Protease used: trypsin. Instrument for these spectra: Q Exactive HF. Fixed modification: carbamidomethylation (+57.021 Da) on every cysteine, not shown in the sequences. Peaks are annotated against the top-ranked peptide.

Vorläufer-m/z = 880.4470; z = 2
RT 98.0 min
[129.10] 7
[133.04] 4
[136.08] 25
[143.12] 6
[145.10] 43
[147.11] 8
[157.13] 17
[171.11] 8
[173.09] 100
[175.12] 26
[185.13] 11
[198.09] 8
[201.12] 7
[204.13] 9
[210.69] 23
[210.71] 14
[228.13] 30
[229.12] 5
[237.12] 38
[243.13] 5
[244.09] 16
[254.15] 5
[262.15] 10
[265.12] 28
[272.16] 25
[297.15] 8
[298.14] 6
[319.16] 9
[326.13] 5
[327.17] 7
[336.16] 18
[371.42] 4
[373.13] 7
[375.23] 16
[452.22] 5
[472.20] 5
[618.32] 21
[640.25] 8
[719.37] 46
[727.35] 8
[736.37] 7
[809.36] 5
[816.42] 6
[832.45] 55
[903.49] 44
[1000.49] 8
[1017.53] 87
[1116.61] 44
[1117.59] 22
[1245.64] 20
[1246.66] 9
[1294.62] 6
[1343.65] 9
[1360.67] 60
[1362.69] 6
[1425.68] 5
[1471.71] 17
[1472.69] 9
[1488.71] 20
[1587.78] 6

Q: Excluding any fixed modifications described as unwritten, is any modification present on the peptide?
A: Yep: formylation on S5.

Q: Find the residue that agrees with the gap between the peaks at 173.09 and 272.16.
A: Observed 99.07, residue mass 99.07, matched to valine (V).

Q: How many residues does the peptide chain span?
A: Its length is 16 residues.

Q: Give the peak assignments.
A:
  173.09 b2
  1017.53 y9
  1360.67 y12
  832.45 y7
  719.37 y6
  1116.61 y10
  903.49 y8
  145.10 a2
  228.13 internal-VQ
  175.12 y1
  272.16 b3
  618.32 y5
  1245.64 y11
  157.13 internal-AL-CO
  1471.71 y13-NH3
  375.23 y3
  244.09 internal-QS[Formyl]
  185.13 internal-AL
  262.15 y2
  1472.69 y13-NH3 isotope
  1246.66 y11 isotope
  1343.65 y12-NH3
  171.11 internal-AV
  1000.49 y9-NH3
  201.12 internal-LS
  373.13 internal-QS[Formyl]E
  143.12 internal-AV-CO
  1587.78 y14
  229.12 internal-EV
  472.20 internal-VQS[Formyl]E
  254.15 b3-H2O
  243.13 internal-EL

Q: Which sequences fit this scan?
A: TAVQS[Formyl]EVNALTNELSR
Conf.: fairly confident, 90%

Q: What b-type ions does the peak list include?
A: b2 and b3.

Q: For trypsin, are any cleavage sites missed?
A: There are none.